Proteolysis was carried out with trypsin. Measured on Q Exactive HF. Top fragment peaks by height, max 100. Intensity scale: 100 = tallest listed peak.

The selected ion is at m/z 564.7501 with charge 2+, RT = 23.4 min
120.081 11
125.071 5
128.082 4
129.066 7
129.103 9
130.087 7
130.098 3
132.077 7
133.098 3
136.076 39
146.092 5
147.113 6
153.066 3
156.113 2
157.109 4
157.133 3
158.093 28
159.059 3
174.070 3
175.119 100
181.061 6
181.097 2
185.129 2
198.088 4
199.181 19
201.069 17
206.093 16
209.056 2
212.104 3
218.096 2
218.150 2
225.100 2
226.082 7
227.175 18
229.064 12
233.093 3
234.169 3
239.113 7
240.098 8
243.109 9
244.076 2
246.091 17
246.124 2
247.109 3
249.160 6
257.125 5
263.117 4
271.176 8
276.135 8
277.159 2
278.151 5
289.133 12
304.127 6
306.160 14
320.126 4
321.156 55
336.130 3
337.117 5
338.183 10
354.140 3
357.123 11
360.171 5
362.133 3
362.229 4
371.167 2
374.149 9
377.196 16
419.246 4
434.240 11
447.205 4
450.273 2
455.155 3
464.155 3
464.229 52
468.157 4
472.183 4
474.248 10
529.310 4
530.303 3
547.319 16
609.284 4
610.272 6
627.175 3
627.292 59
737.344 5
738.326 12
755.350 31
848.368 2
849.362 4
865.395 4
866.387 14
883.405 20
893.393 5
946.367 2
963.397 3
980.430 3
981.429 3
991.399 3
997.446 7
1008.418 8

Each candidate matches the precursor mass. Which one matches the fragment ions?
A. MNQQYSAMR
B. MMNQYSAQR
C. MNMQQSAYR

A: MNQQYSAMR. The b and y ions that match come to 10 for A, 2 for B and 5 for C.

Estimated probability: 99%
Marked peaks: {"y1 +R": 175.119, "y2 +M": 306.160, "y3 +A": 377.196, "y4 +S": 464.229, "y5 +Y": 627.292, "y6 +Q": 755.350, "y7 +Q": 883.405, "y8 +N": 997.446, "b2 +MN": 246.091, "b3 +Q": 374.149, "y1-H2O": 157.109, "y1-NH3": 158.093, "y2-NH3": 289.133, "y3-NH3": 360.171, "y4-NH3": 447.205, "y5-H2O": 609.284, "y6-H2O": 737.344, "y6-NH3": 738.326, "y7-H2O": 865.395, "y7-NH3": 866.387, "y8-NH3": 980.430, "b2-NH3": 229.064, "b3-NH3": 357.123, "a2": 218.096, "int(NQ)": 243.109, "int(QQ)": 257.125, "int(NQQ)": 371.167, "immonium Y": 136.076, "y8-NH3 13C": 981.429}